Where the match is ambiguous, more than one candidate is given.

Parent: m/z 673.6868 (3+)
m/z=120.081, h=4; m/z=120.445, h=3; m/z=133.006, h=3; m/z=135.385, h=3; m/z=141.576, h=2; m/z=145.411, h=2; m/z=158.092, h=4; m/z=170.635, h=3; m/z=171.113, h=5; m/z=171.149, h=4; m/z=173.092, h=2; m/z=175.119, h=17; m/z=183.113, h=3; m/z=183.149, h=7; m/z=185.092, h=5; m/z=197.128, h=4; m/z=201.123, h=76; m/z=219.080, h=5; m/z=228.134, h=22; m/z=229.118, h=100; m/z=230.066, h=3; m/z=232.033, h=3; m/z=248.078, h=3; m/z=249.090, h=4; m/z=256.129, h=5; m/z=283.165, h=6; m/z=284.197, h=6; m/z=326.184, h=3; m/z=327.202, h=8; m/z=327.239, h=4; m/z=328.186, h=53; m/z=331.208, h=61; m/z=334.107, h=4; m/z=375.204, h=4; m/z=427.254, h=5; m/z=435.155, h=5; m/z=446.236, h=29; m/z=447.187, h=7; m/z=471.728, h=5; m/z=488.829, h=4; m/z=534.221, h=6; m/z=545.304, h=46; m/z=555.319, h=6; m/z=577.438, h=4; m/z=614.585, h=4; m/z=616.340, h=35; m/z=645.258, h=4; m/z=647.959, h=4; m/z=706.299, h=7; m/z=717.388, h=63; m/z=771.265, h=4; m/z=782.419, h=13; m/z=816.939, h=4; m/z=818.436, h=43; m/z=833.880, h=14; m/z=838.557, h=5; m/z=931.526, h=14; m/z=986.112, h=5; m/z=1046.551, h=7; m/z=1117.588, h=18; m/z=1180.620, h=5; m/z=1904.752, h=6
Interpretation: DLVVQVTM(ox)ADLTTAVDGVR [very strong, 99%]
Mods: oxidation on M8; Backbone bonds with an ion: 14 of 18; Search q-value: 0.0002; From protein: AAA family ATPase (THSYN_11765, A0A2K8U7N7); Residues: 693-711; Precursor neutral mass: 2018.039 Da; Order not fixed by the main ion series: D1-L2, V6-M8, G17-V18
Ion assignments:
158.092  y1-NH3
171.113  internal-AV
173.092  internal-TA
175.119  y1
201.123  a2
219.080  internal-M(ox)A
228.134  internal-VQ
229.118  b2
249.090  internal-TM(ox)
327.202  internal-VVQ
328.186  b3
331.208  y3
334.107  internal-M(ox)AD
427.254  b4
435.155  internal-TM(ox)AD
446.236  y4
545.304  y5
555.319  b5
616.340  y6
717.388  y7
818.436  y8
931.526  y9
1046.551  y10
1117.588  y11

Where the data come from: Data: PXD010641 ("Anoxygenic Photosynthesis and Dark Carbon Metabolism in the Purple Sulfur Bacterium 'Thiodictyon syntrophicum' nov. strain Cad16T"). Species: Candidatus Thiodictyon syntrophicum str. Cad16. Conditions of this sample: strain: Cad16T; genome: GCA_002813775.1; material: cells from in situ dialysis bag culture; medium: autotrophic Pfennig's medium II; setting: Lake Cadagno chemocline, in situ. The protease here was trypsin. How were the spectra acquired? On Q Exactive, using HCD.